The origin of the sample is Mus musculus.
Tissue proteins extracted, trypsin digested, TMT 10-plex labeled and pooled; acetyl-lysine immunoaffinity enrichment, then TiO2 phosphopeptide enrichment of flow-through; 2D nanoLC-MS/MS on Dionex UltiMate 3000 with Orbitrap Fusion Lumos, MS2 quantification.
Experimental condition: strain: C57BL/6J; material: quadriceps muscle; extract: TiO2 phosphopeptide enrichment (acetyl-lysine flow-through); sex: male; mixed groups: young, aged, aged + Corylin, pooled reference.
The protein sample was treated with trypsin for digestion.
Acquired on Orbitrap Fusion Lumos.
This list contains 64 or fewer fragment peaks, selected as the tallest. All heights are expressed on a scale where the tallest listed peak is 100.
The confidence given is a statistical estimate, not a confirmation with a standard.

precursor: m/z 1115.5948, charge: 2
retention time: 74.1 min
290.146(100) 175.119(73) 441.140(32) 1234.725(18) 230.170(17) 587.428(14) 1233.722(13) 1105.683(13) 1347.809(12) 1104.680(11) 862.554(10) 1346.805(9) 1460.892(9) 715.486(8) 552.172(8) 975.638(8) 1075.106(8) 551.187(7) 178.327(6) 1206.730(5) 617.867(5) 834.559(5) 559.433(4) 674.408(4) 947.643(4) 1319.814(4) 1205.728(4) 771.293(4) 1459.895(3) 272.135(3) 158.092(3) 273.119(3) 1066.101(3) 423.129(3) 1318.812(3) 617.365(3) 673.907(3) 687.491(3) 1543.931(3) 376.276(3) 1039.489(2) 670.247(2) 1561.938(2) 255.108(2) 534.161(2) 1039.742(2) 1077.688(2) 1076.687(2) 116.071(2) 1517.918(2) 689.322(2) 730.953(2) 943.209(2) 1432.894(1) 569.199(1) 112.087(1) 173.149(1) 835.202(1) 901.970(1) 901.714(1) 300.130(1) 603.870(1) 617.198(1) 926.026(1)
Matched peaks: 112.09 R-NH3 immonium; 158.09 y1-NH3; 175.12 y1; 230.17 tag ion; 272.14 y2-H2O; 273.12 y2-NH3; 290.15 y2; 423.13 y3-H2O; 441.14 y3; 551.19 y4-H2O; 552.17 y4-NH3; 559.43 a1; 569.20 y4; 587.43 b1; 670.25 y5; 673.91 b7 2+; 674.41 b7 2+ iso1; 687.49 a2; 715.49 b2; 771.29 y6; 834.56 a3; 862.55 b3; 947.64 a4; 975.64 b4; 1076.69 a5; 1077.69 a5 iso1; 1104.68 b5; 1105.68 b5 iso1; 1205.73 a6; 1206.73 a6 iso1; 1233.72 b6; 1234.73 b6 iso1; 1318.81 a7; 1319.81 a7 iso1; 1346.81 b7; 1347.81 b7 iso1; 1459.90 b8
Possible identities:
- [+229.1629]-K[+229.1629]QFLEELLTTQC[+47.9847]DR | 0.90
Modified residues: a TMT 6/10/11-plex tag on the N-terminus, a TMT 6/10/11-plex tag on K1 and trioxidation on C12
Calculated mass: 2229.1717 Da
Precursor mass error: +1.5 ppm